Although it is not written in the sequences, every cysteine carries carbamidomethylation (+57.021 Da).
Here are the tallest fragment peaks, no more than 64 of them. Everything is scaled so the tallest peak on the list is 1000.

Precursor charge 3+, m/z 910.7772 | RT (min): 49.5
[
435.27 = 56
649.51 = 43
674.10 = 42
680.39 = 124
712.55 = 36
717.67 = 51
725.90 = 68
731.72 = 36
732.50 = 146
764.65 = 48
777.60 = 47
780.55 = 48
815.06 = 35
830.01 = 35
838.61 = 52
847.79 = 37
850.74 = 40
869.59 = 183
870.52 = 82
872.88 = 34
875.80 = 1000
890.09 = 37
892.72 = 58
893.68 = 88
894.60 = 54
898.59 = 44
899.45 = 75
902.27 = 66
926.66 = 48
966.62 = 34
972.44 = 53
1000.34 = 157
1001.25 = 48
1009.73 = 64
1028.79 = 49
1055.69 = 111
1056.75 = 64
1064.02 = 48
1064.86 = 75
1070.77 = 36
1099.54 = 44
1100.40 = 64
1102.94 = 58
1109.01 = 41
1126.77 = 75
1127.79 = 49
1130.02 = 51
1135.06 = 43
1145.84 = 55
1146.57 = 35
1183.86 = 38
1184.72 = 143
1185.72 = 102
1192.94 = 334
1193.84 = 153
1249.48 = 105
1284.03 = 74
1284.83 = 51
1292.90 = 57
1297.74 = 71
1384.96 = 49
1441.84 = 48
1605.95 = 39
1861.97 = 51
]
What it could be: {"[Gln->pyro-Glu]-QETVDRTIEELSGYGTVHGAAADLSK": "99%"}
Modified residues: cyclisation to pyroglutamate on the N-terminus | Molecular formula: C116H184N32O44 | Precursor mass error: -1.7 ppm | Matched intensity: 40% | Species: Bacillus subtilis | Precursor neutral mass: 2729.310 Da
Identified fragments:
[
435.27 = 56 [none]
649.51 = 43 [b_11++]
674.10 = 42 [none]
680.39 = 124 [none]
712.55 = 36 [none]
717.67 = 51 [y_15++]
725.90 = 68 [none]
731.72 = 36 [none]
732.50 = 146 [y_8]
764.65 = 48 [none]
777.60 = 47 [none]
780.55 = 48 [none]
815.06 = 35 [none]
830.01 = 35 [none]
838.61 = 52 [y_17++]
847.79 = 37 [none]
850.74 = 40 [none]
869.59 = 183 [y_9]
870.52 = 82 [y_9 isotope]
872.88 = 34 [none]
875.80 = 1000 [none]
890.09 = 37 [none]
892.72 = 58 [none]
893.68 = 88 [none]
894.60 = 54 [none]
898.59 = 44 [a_8]
899.45 = 75 [none]
902.27 = 66 [none]
926.66 = 48 [b_8]
966.62 = 34 [none]
972.44 = 53 [none]
1000.34 = 157 [b_18++]
1001.25 = 48 [none]
1009.73 = 64 [none]
1028.79 = 49 [b_19++]
1055.69 = 111 [b_9]
1056.75 = 64 [b_9 isotope]
1064.02 = 48 [none]
1064.86 = 75 [none]
1070.77 = 36 [none]
1099.54 = 44 [none]
1100.40 = 64 [none]
1102.94 = 58 [none]
1109.01 = 41 [none]
1126.77 = 75 [y_12]
1127.79 = 49 [y_12 isotope]
1130.02 = 51 [none]
1135.06 = 43 [none]
1145.84 = 55 [y_22++]
1146.57 = 35 [none]
1183.86 = 38 [none]
1184.72 = 143 [b_10]
1185.72 = 102 [b_10 isotope]
1192.94 = 334 [b_23++]
1193.84 = 153 [none]
1249.48 = 105 [b_24++]
1284.03 = 74 [none]
1284.83 = 51 [none]
1292.90 = 57 [b_25++]
1297.74 = 71 [b_11]
1384.96 = 49 [none]
1441.84 = 48 [b_13]
1605.95 = 39 [none]
1861.97 = 51 [b_17]
]

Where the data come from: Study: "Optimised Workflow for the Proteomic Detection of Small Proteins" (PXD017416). Material from Bacillus subtilis subsp. subtilis str. 168 was analysed. Sample details: strain: 168 trp+; material: cells (intracellular proteins); extract: Lys-C digest; method: LTQ Orbitrap Elite, CID. Ions fragmented via CID. Expect fragment mass errors of up to 0.5 m/z.